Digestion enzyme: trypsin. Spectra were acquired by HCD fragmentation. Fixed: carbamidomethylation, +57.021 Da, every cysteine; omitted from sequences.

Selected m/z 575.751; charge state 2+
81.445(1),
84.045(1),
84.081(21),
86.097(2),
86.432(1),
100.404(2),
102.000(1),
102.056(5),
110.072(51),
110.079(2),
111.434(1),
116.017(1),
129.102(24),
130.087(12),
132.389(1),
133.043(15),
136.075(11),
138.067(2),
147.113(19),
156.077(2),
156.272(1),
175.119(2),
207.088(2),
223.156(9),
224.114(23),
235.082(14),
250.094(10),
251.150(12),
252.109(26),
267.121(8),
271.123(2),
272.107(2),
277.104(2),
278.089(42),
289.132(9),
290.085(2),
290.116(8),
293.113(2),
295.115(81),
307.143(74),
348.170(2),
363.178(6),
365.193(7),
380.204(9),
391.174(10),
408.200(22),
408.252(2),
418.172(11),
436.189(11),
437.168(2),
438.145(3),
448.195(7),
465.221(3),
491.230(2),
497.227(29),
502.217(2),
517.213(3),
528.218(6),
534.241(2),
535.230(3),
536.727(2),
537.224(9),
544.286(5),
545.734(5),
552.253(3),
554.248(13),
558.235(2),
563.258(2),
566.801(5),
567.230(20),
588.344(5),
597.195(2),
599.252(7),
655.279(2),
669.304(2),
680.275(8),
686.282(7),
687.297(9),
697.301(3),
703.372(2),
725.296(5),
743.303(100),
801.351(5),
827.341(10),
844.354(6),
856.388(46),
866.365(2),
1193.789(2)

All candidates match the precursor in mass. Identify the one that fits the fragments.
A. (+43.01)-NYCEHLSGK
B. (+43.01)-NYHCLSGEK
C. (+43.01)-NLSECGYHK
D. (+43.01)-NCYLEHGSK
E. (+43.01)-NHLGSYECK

The answer is E. Matching the b and y ions to the spectrum gives 2 for A, 2 for B, 2 for C, 2 for D and 13 for E.

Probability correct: 99%
Peaks accounted for: y1 +K (147.113) | y2 +C (307.143) | y3 +E (436.189) | y4 +Y (599.252) | y5 +S (686.282) | y6 +G (743.303) | y7 +L (856.388) | y8(2+) +H (497.227) | b2 +(+43.01)-NH (295.115) | b3 +L (408.200) | b4 +G (465.221) | b5 +S (552.253) | b7 +YE (844.354) | y1-H2O (129.102) | y1-NH3 (130.087) | y2-H2O (289.132) | y2-NH3 (290.116) | y3-H2O (418.172) | y6-H2O (725.296) | b2-H2O (277.104) | b2-NH3 (278.089) | b3-NH3 (391.174) | b4-NH3 (448.195) | b5-H2O (534.241) | b5-NH3 (535.230) | b6-H2O (697.301) | a2 (267.121) | a3 (380.204) | internal HL-CO (223.156) | internal HL (251.150) | internal YE (293.113) | internal GSYE (437.168) | imm(E-H2O) (84.045) | imm(K-NH3) (84.081) | imm(L/I) (86.097) | imm(E) (102.056) | imm(H) (110.072) | imm(C(cam)) (133.043) | imm(Y) (136.075)